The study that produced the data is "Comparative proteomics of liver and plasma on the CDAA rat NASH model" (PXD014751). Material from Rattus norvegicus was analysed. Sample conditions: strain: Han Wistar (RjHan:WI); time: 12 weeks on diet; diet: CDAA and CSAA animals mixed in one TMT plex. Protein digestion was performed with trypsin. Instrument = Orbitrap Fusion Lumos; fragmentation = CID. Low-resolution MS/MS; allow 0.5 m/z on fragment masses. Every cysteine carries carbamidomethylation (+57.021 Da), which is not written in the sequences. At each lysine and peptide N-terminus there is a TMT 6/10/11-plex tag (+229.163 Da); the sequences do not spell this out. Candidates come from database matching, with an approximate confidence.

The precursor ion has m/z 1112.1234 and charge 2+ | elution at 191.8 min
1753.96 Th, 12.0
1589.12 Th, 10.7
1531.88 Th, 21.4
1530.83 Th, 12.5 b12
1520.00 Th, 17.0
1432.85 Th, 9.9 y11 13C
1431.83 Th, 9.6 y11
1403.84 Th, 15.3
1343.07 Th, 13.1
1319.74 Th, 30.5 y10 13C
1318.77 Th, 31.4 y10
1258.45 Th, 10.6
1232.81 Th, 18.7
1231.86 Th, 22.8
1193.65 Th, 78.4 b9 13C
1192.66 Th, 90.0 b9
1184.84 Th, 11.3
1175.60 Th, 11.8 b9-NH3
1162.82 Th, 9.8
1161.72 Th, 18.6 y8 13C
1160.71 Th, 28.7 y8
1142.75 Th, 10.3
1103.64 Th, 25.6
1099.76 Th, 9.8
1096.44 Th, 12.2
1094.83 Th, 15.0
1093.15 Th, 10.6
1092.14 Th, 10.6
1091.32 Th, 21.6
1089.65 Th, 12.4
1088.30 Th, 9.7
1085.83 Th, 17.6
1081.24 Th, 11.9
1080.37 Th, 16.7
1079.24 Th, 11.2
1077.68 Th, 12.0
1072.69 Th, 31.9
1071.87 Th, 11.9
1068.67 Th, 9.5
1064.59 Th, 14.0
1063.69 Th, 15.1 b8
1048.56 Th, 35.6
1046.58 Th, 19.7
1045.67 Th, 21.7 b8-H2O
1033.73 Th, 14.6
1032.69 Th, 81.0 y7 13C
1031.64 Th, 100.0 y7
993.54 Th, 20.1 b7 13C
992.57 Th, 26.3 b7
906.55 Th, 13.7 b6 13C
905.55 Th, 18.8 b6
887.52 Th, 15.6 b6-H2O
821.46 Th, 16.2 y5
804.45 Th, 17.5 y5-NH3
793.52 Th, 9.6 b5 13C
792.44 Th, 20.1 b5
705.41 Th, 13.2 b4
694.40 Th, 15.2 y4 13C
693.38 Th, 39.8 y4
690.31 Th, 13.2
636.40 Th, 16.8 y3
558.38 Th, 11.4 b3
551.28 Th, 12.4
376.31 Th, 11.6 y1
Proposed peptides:
#1 QLSFSLSAEPIQGPYK [99%]
Modifications: only the fixed ones; Formula: C97[13C]8H165N21[15N]2O29; Calculated mass: 2222.2353 Da; Explained intensity: 60%; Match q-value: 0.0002; Residues whose order the peaks leave open: Q1-S3, P10-I11, P14-Y15